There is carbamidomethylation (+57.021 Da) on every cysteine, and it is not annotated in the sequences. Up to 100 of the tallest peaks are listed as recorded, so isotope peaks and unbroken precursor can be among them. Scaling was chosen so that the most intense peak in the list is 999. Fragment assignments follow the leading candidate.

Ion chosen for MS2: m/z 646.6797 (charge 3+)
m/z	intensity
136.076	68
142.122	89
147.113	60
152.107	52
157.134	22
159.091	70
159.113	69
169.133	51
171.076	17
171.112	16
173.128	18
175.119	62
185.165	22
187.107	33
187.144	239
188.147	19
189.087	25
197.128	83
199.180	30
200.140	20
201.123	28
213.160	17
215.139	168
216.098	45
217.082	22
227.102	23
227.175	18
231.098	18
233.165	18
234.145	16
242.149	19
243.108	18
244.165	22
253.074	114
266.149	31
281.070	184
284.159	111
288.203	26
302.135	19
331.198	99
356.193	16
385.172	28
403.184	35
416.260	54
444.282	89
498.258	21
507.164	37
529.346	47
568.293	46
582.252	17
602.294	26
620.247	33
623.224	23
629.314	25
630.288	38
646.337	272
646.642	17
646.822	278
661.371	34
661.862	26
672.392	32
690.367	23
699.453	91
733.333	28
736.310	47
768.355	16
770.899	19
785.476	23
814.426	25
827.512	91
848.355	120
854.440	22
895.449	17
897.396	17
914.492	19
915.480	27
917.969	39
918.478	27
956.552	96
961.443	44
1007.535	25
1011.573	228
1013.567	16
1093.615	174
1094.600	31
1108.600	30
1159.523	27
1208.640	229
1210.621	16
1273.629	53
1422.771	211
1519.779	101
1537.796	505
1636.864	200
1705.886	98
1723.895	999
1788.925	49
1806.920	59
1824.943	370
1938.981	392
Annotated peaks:
y1 +R 175.12
y2 +L 288.20
y3 +Q 416.26
y4 +I 529.35
y6 +GL 699.45
y7 +Q 827.51
y8 +E 956.55
y9 +H 1093.62
y10 +D 1208.64
y11^2 +I 661.37
y12 +T 1422.77
y13 +D 1537.80
y14 +V 1636.86
y15 +S 1723.90
y16 +T 1824.94
b2 +LT 215.14
y13-H2O 1519.78
y15-H2O 1705.89
y16-H2O 1806.92
b2-H2O 197.13
b3-H2O 284.16
b5-H2O 498.26
a2 187.14
internal SV-CO 159.11
internal TS-H2O 171.08
internal GL 171.11
internal SV 187.11
internal TS 189.09
internal LI-CO 199.18
internal DT 217.08
internal LI 227.18
internal IQ 242.15
internal SVD 302.14
internal TSVD 403.18
a2+i 188.15
Peptide candidates:
- LTSVDTIDHEQGLIQLR | 99%
Mods: none
Molecular formula: C83H140N24O29
Theoretical neutral mass: 1937.0218 Da
Share of listed intensity explained: 56%
Cleavages seen: 15 of 16
Precursor neutral mass: 1937.017 Da

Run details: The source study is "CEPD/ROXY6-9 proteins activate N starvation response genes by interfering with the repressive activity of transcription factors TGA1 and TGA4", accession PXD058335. Sample organism: Arabidopsis thaliana. Sample conditions: strain: Col-0; material: root; treatment: biotin 150 µM, 1 h; extract: streptavidin pull-down of biotinylated proteins. Digestion protease: trypsin. For these measurements the instrument was Q Exactive HF. Peaks come from MaxQuant's processed lists, in which most multiply charged fragments are given as 1+.